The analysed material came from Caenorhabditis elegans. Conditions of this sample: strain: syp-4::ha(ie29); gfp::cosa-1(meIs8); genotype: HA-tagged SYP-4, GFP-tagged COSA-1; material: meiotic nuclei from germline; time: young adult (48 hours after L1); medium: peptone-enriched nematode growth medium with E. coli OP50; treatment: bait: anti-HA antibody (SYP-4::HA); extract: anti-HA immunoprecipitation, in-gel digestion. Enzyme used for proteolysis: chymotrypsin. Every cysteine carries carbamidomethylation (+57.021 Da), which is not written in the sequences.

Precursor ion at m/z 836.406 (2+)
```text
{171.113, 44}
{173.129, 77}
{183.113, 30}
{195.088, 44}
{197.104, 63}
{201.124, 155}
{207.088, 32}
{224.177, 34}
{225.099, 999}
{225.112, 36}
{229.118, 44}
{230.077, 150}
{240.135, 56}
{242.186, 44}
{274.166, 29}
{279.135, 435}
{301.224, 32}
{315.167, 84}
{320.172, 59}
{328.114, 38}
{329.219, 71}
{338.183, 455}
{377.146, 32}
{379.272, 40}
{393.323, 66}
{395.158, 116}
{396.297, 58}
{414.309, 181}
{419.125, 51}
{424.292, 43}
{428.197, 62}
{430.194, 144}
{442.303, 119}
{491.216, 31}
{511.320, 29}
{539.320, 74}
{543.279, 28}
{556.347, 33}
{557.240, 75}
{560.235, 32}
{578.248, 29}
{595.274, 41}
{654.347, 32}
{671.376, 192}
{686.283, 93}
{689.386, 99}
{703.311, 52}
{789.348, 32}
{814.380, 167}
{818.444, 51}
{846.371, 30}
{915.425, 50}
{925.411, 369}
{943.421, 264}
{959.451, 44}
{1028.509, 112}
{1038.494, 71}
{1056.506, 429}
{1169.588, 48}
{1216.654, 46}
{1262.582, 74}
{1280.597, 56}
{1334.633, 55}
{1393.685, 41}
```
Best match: SHIPGICEEKEIPY
Posterior probability: 90%
Modified residues: only the fixed ones; Monoisotopic mass: 1670.7974 Da; Matched intensity: 38%; Backbone bonds with an ion: 4 of 13; Source protein: Putative H/ACA ribonucleoprotein complex subunit 2-like protein (Y48A6B.3, Q9XXD4); Location: 101-114; Organism: Caenorhabditis elegans; Observed mass: 1670.797 Da; Residues the ladder does not order: S1-H2, P4-E11, P13-Y14
Annotated peaks:
279.135	y2
1334.633	y11
225.099	b2
338.183	b3
1280.597	b11
1393.685	b12
207.088	b2-H2O
320.172	b3-H2O
1262.582	b11-H2O
197.104	a2
419.125	CEE internal
428.197	PGIC internal
557.240	PGICE internal
686.283	PGICEE internal